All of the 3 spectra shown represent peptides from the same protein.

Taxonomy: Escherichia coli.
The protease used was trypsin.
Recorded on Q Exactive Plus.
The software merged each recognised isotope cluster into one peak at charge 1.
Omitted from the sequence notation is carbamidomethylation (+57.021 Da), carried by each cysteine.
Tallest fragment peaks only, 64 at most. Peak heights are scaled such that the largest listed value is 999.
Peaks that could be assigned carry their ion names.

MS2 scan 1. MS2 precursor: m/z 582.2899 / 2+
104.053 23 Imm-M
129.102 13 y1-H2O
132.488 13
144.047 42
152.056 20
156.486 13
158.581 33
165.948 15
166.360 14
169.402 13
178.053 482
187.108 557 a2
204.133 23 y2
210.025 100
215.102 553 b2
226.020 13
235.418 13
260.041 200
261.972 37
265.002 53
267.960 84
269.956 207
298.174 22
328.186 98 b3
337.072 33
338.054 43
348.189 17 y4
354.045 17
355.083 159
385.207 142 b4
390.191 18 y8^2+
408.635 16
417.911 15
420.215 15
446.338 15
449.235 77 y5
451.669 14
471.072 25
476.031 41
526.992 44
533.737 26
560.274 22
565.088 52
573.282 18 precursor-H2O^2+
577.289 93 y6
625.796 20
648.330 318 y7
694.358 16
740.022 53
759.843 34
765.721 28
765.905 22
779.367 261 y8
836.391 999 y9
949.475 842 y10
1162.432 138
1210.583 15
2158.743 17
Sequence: DVLGMAQTGSGK
Match probability: 0.99

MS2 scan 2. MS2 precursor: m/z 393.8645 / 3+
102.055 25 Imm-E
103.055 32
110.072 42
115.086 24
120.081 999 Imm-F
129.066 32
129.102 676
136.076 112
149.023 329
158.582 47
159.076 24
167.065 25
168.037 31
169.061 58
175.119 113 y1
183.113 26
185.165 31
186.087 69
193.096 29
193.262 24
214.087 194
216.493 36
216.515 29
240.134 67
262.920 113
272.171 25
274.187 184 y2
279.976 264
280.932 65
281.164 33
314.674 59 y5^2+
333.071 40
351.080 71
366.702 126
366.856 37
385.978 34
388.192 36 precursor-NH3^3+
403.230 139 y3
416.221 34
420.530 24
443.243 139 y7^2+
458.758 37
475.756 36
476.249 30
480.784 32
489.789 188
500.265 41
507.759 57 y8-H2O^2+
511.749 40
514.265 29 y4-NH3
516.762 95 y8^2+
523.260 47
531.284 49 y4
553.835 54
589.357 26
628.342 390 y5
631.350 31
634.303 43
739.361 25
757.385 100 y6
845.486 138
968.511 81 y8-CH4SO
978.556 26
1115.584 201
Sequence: FM[Oxidation]KEPQEVR
Match probability: 0.99

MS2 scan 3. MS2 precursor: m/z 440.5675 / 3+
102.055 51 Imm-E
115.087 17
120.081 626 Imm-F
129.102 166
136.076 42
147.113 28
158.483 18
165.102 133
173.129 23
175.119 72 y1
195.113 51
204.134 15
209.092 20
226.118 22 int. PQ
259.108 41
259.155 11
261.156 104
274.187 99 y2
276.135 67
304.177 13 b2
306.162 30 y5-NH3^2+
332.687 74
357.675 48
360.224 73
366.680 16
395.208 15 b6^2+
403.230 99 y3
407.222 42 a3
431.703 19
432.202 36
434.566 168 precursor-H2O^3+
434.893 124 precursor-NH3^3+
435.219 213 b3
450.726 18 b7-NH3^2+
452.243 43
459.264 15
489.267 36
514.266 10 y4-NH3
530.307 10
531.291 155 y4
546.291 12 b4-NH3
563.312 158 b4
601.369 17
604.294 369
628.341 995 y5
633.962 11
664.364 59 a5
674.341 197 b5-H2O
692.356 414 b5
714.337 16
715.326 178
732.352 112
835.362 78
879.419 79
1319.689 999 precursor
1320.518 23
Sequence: RFMKEPQEVR
Match probability: 0.99

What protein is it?
ATP-dependent RNA helicase DeaD (deaD, Q8XA87).

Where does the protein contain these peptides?
DVLGMAQTGSGK (45-56), RFMKEPQEVR (200-209), FMKEPQEVR (201-209).

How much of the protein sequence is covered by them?
22/629 residues (3%).